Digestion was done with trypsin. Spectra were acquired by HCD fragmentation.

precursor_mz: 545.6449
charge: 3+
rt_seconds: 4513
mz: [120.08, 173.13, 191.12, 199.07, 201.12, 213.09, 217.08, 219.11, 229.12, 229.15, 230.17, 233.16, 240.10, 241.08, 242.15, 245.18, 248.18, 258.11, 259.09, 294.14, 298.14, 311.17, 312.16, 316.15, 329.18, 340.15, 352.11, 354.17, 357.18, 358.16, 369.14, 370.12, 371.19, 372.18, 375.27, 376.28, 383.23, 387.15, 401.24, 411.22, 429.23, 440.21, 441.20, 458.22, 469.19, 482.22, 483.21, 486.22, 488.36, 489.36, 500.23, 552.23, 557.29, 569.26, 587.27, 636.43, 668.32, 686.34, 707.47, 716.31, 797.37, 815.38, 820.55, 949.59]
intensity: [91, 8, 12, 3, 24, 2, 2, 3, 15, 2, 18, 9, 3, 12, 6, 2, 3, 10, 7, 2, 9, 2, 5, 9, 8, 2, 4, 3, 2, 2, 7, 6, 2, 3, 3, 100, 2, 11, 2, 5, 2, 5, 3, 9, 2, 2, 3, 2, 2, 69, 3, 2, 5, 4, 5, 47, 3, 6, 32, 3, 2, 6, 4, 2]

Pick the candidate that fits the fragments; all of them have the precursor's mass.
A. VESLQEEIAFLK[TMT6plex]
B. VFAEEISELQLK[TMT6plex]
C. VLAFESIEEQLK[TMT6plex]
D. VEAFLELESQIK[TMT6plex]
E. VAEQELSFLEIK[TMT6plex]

Best fit: A
The b and y ions that match come to 13 for A, 3 for B, 3 for C, 4 for D and 3 for E.

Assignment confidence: 99%
Interpreted peaks: 376.28 [y1] | 489.36 [y2] | 245.18 [y2++] | 636.43 [y3] | 707.47 [y4] | 820.55 [y5] | 949.59 [y6] | 229.12 [b2] | 316.15 [b3] | 429.23 [b4] | 557.29 [b5] | 686.34 [b6] | 815.38 [b7] | 298.14 [b3-H2O] | 411.22 [b4-H2O] | 668.32 [b6-H2O] | 797.37 [b7-H2O] | 201.12 [a2] | 401.24 [a4] | 191.12 [AF-CO internal] | 199.07 [ES-H2O internal] | 217.08 [ES internal] | 219.11 [AF internal] | 240.10 [QE-H2O internal] | 241.08 [EE-H2O internal] | 242.15 [LQ internal] | 258.11 [QE internal] | 259.09 [EE internal] | 311.17 [SLQ-H2O internal] | 329.18 [SLQ internal] | 354.17 [EEI-H2O internal] | 369.14 [QEE-H2O internal] | 371.19 [LQE internal] | 372.18 [EEI internal] | 387.15 [QEE internal] | 458.22 [ESLQ internal] | 500.23 [LQEE internal] | 120.08 [Imm-F] | 230.17 [cleaved tag]